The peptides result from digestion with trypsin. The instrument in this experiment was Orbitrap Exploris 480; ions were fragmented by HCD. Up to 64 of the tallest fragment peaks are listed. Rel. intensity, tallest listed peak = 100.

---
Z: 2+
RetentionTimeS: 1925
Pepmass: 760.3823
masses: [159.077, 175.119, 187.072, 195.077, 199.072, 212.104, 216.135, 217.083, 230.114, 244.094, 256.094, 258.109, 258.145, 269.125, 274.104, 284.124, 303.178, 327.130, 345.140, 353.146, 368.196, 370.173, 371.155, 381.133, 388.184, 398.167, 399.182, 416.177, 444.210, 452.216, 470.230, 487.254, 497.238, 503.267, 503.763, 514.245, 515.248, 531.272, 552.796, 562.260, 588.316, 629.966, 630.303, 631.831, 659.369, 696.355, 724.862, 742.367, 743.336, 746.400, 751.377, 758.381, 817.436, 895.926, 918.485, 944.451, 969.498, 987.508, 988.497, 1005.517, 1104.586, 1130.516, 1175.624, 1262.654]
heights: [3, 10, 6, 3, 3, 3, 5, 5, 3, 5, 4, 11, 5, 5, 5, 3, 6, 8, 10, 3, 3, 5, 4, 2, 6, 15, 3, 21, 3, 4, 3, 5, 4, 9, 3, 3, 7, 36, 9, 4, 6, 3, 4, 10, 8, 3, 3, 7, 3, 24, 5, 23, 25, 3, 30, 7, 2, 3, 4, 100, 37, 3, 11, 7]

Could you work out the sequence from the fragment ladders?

For precursor m/z 760.3823 and charge 2+: neutral mass 1518.750 Da.

The y series is read from the C-terminus and starts from water plus a proton (19.018):
y1 175.119: +156.101 = R
y? 531.272: +356.153 = unidentified residues
y? 659.369: +128.097 = K
y? 746.400: +87.031 = S
y? 817.436: +71.036 = A
y? 918.485: +101.049 = T
y? 1005.517: +87.032 = S
y? 1104.586: +99.069 = V
y? 1175.624: +71.038 = A
y? 1262.654: +87.030 = S
Last y ion to MH+: 257.10 = maybe A + W, or C(+57.02) + P, or E + Q; order not shown

In the b series, reading runs from the N-terminus and begins at a proton (1.007):
b? 258.109: +257.102 = maybe A + W, or C(+57.02) + P, or E + Q; order not shown
b? 345.140: +87.031 = S
b? 416.177: +71.037 = A
b? 515.248: +99.071 = V

What the steps support is (257.102 Da)SAVSTASK(356.153 Da)R; they leave the rest open.

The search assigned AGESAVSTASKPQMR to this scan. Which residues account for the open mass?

257.102 Da is AGE, whose residues add up to 257.101.
356.153 Da is PQM, whose residues add up to 356.152.
The whole peptide comes to 1518.746 Da, against 1518.750 measured.

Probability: 0.99
Labelled peaks: y(9) at 1005.52, y(10) at 1104.59, y(4) at 531.27, y(8) at 918.49, y(7) at 817.44, y(6) at 746.40, b(5) at 416.18, b(5)-H2O at 398.17, y(11) at 1175.62, b(3) at 258.11, y(1) at 175.12, y(12)²⁺ at 631.83, b(4) at 345.14, y(10)²⁺ at 552.80, y(9)²⁺ at 503.27, b(4)-H2O at 327.13, y(5) at 659.37, b(6) at 515.25, y(12) at 1262.65, internal GE at 187.07, a(5) at 388.18, y(11)²⁺ at 588.32, p-H2O²⁺ at 751.38, internal SAV at 258.15, a(6) at 487.25, internal SK at 216.14, internal ES at 217.08, internal GES at 274.10, b(6)-H2O at 497.24, y(9)-NH3 at 988.50, internal GES-H2O at 256.09, internal ES-H2O at 199.07, y(9)-H2O at 987.51, internal SA at 159.08, y(4)-NH3 at 514.25, y(14)²⁺ at 724.86, a(3) at 230.11, y(13)²⁺ at 696.36